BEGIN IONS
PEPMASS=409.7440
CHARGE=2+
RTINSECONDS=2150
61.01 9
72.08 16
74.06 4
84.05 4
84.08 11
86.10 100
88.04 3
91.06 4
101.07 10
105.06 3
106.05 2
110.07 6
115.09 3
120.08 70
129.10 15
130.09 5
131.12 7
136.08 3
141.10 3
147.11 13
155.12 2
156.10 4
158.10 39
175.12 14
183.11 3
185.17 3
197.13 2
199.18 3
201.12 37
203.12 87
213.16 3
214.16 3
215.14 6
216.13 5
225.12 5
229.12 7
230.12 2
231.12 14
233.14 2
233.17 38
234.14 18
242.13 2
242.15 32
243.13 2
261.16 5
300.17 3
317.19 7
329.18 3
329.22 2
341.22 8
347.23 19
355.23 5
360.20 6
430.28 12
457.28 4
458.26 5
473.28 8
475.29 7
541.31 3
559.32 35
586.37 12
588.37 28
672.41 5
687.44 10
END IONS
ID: MVLQLSK
Certainty: 0.99
Mods: none | Chemical formula: C36H67N9O10S | Theoretical neutral mass: 817.4732 Da | Error: +0.3 ppm | Cleavages seen: 6 of 6 | Source protein: CCR4-NOT transcription complex subunit 9 (Cnot9, Q9JKY0) | Measured neutral mass: 817.473 Da | Order not fixed by the main ion series: none
Peaks accounted for: 86.10 is L/I immonium, 203.12 is a2, 201.12 is internal-LS, 242.15 is internal-LQ, 588.37 is y5, 347.23 is y3, 234.14 is y2, 72.08 is V immonium, 129.10 is y1-H2O, 231.12 is b2, 147.11 is y1, 84.08 is K-NH3 immonium, 101.07 is Q immonium, 687.44 is y6, 341.22 is internal-VLQ, 475.29 is y4, 458.26 is y4-NH3, 355.23 is internal-LQL, 130.09 is y1-NH3, 216.13 is y2-H2O, 84.05 is Q-NH3 immonium, 457.28 is y4-H2O, 185.17 is internal-VL-CO, 213.16 is internal-VL, 183.11 is internal-LS-H2O, 214.16 is internal-LQ-CO, 329.18 is internal-QLS, 329.22 is y3-H2O
Apparently also in the isolation window: FIEIAAR, 2+, precursor 410.24. Ions: 175.12 is y1, 261.16 is b2, 317.19 is y3, 430.28 is y4, 559.32 is y5, 672.41 is y6

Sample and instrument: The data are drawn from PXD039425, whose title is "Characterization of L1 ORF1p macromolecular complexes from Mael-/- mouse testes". The sample was sourced from Mus musculus. Experimental condition: strain: C57BL/6; material: testis extract; genotype: Mael knockout; time: 3 months of age; treatment: anti-ORF1p immunoprecipitation; rnase treatment: none. The digestion used trypsin. The mass spectrometer used was Q Exactive, with HCD as the fragmentation method.